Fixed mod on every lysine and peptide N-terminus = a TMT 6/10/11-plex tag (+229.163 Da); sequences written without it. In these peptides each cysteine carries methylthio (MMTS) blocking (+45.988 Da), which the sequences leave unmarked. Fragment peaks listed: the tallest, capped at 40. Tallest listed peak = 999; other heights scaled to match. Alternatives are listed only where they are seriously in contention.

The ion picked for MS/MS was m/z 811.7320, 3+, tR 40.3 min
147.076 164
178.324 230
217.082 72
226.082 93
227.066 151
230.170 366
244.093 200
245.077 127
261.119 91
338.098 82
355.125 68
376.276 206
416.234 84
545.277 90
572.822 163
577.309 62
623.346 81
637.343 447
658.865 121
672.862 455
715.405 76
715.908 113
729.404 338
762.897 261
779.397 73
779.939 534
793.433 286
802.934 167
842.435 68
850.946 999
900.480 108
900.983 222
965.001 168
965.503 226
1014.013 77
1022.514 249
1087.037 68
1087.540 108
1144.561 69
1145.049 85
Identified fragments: 147.08 [y1], 261.12 [y2], 416.23 [b2], 545.28 [b3], 572.82 [b6^2], 637.34 [b7^2], 672.86 [b8^2], 729.40 [b9^2], 793.43 [b10^2], 850.95 [b11^2], 900.48 [b12^2], 965.00 [b13^2], 1022.51 [b14^2], 1087.04 [b15^2], 244.09 [y2-NH3], 842.44 [b11-NH3^2], 217.08 [int ED-CO], 227.07 [int ED-H2O], 245.08 [int ED], 230.17 [intact tag], 900.98 [b12^2 M+1], 965.50 [b13^2 M+1], 1087.54 [b15^2 M+1]
ID: GEEQNKEALQDVEDENQ (confidence 99%)
Modifications: only the fixed ones
Chemical formula: C94[13C]8H163N25[15N]2O41
Calculated monoisotopic mass: 2432.1709 Da
Error: +1.3 ppm
Intensity explained: 69%
Backbone bonds with an ion: 13 of 16
Protein match: 14-3-3 protein epsilon (Ywhae, P62259)
Precursor neutral mass: 2432.174 Da
Residues the ladder does not order: G1-E2, Q4-K6

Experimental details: The specimen is from Mus musculus. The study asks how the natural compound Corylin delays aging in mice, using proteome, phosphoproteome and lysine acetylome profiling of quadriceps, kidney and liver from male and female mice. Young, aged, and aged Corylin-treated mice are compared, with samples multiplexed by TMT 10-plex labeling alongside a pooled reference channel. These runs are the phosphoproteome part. The sample: strain: C57BL/6J; material: quadriceps muscle; extract: TiO2 phosphopeptide enrichment (acetyl-lysine flow-through); sex: male; mixed groups: young, aged, aged + Corylin, pooled reference. Proteolysis: trypsin. The mass spectrometer used for acquisition was Orbitrap Fusion Lumos.